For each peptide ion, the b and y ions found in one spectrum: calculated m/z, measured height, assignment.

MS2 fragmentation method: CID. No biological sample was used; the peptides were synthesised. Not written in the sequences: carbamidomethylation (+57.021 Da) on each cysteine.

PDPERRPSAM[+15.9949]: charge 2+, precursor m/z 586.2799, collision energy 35
480.240 100 "y8 2+"
367.192 6 "y6 2+"
421.175 1 "y4"
439.182 1 "b4"
733.377 1 "y6"

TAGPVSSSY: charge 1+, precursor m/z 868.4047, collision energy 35
696.320 100 "y7"
639.298 31 "y6"
426.235 18 "b5"
687.331 14 "b8"
600.299 13 "b7"
513.267 11 "b6"
443.177 4 "y4"
767.357 2 "y8"

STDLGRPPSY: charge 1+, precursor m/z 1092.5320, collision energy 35
789.425 100 "y7"
630.321 23 "b6"
463.219 20 "y4"
904.452 4 "y8"
911.458 3 "b9"
366.166 2 "y3"
676.341 2 "y6"

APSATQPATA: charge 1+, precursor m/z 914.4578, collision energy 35
556.273 100 "b6"
825.410 90 "b9"
724.362 18 "b8"
843.421 17 "y9"
359.193 14 "y4"
487.251 8 "y5"
428.214 6 "b5"
746.368 6 "y8"
327.166 3 "b4"
588.299 3 "y6"
653.325 3 "b7"
659.336 2 "y7"

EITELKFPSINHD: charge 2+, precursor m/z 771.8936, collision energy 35
829.384 100 "y7"
682.315 85 "y6"
957.479 56 "y8"
861.472 48 "b7"
473.224 36 "b4"
705.375 31 "b12 2+"
1070.563 29 "y9"
586.308 28 "b5"
714.403 25 "b6"
958.524 24 "b8"
385.147 17 "y3"
585.263 15 "y5"
344.182 13 "b3"
271.104 11 "y2"
1272.683 11 "b11"
650.830 10 "y11 2+"
1199.605 10 "y10"
600.306 7 "y10 2+"
1300.653 7 "y11"
498.231 5 "y4"
535.785 5 "y9 2+"
707.372 4 "y12 2+"
1158.641 4 "b10"
243.134 2 "b2"
357.705 1 "b6 2+"
1045.556 1 "b9"

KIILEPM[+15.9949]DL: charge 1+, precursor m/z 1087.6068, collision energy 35
597.397 100 "b5"
956.512 69 "b8"
491.217 44 "y4"
846.428 6 "y7"
733.344 5 "y6"
468.354 4 "b4"
620.260 4 "y5"
841.485 4 "b7"
694.450 3 "b6"
959.512 3 "y8"
355.270 2 "b3"
394.164 2 "y3"

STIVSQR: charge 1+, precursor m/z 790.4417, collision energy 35
302.171 100 "b3"
390.210 83 "y3"
401.239 79 "b4"
303.178 66 "y2"
489.278 66 "y4"
602.362 66 "y5"
488.271 34 "b5"
703.410 31 "y6"
616.330 24 "b6"